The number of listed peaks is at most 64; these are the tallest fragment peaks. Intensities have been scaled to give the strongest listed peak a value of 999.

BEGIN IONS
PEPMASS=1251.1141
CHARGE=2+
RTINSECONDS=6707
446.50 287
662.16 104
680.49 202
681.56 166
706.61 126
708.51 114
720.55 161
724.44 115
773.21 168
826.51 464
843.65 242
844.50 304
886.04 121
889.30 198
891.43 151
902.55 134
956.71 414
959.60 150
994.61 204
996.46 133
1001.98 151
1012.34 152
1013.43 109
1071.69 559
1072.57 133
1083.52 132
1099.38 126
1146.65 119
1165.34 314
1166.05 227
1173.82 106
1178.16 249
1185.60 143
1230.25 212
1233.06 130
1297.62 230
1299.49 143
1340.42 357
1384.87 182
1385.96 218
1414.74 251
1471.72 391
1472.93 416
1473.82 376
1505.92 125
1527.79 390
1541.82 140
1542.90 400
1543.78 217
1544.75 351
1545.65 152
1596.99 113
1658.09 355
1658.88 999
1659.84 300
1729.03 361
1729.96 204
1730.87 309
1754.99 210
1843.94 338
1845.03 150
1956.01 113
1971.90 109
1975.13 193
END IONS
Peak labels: y3 446.50 | y5 680.49 | b8 773.21 | b9-H2O 826.51 | y6 843.65 | b9 844.50 | y7 956.71 | b10 959.60 | y8 1071.69 | y8 isotope 1072.57 | y21^2+ 1165.34 | y10 1297.62 | y11 1384.87 | y12 1471.72 | b16-H2O 1527.79 | y13 1542.90 | y13 isotope 1543.78 | y14 1658.09 | b17 1658.88 | b17 isotope 1659.84 | y15 1729.03 | y15 isotope 1729.96 | y16 1843.94 | y16 isotope 1845.03 | y17 1971.90
ID: ATGATQQDAN[Deamidated]ASSLLDIYSFWLK (confident)
Monoisotopic mass: 2500.2122 Da; Explained intensity: 53%; Backbone bonds with an ion: 14 of 22; Residues the ladder does not order: A1-T2, G3-Q6, S19-F20, W21-K23

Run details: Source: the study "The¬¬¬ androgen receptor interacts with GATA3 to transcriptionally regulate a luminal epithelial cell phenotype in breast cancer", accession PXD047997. The biological source of the sample is Homo sapiens. Sample details: material: breast cancer cell line chromatin; extract: chromatin immunoprecipitation (RIME). Digested with trypsin. Which instrument and fragmentation? LTQ Orbitrap Velos and CID. Fragment m/z values are accurate only to about 0.5.